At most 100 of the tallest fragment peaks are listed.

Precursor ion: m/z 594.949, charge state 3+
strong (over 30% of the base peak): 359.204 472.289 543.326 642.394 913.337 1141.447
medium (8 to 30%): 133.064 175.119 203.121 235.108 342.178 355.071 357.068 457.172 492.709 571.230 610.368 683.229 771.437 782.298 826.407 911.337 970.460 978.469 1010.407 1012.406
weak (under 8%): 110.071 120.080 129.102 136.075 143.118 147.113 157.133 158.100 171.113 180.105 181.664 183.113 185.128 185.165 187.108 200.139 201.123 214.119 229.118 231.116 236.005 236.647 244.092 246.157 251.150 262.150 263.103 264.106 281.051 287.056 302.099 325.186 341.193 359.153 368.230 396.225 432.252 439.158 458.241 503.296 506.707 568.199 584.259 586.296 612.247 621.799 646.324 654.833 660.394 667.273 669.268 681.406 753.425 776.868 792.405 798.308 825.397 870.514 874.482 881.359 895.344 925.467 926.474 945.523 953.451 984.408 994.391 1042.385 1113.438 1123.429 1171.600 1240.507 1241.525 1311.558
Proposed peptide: MVDEHGEDVEVALPSR (firm)
Modifications: none
Theoretical neutral mass: 1781.8254 Da
Explained intensity: 68%
Bonds covered: 14 of 15
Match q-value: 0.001
Protein: Translation initiation factor IF-2 (infB, P9WKK1)
Organism: Mycobacterium tuberculosis
Stretches of unproven order: D3-E4
Labelled peaks: immonium H = 110.071; internal VA-CO = 143.118; internal AL-CO = 157.133; internal VA = 171.113; y1+ = 175.119; y3++ = 180.105; internal AL = 185.128; internal VE-CO = 201.123; a2+ = 203.121; internal VE = 229.118; b2+ = 231.116; y4++ = 236.647; y2+ = 262.150; internal GED = 302.099; y3-H2O+ = 341.193; y3-NH3+ = 342.178; y3+ = 359.204; internal DEHG = 439.158; b8++ = 457.172; y4+ = 472.289; b9++ = 506.707; y5+ = 543.326; b10++ = 571.230; y11++ = 586.296; b5+ = 612.247; y6+ = 642.394; y12-NH3++ = 646.324; y12++ = 654.833; b6+ = 669.268; y7-H2O+ = 753.425; y7+ = 771.437; y14++ = 776.868; b7+ = 798.308; y15++ = 826.407; y8+ = 870.514; b8+ = 913.337; a9+ = 984.408; b9-H2O+ = 994.391; b9+ = 1012.406; b10-H2O+ = 1123.429; b10+ = 1141.447; y11+ = 1171.600; b11+ = 1240.507; b12+ = 1311.558

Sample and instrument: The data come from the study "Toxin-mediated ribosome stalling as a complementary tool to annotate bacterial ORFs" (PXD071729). Sample origin: Mycobacterium tuberculosis H37Rv. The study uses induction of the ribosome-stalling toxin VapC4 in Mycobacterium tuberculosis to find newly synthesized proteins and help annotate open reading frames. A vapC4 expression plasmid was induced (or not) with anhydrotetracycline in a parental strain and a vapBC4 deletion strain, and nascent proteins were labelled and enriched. Peptides were generated by digestion with trypsin. The experiment used Orbitrap Eclipse as its mass spectrometer.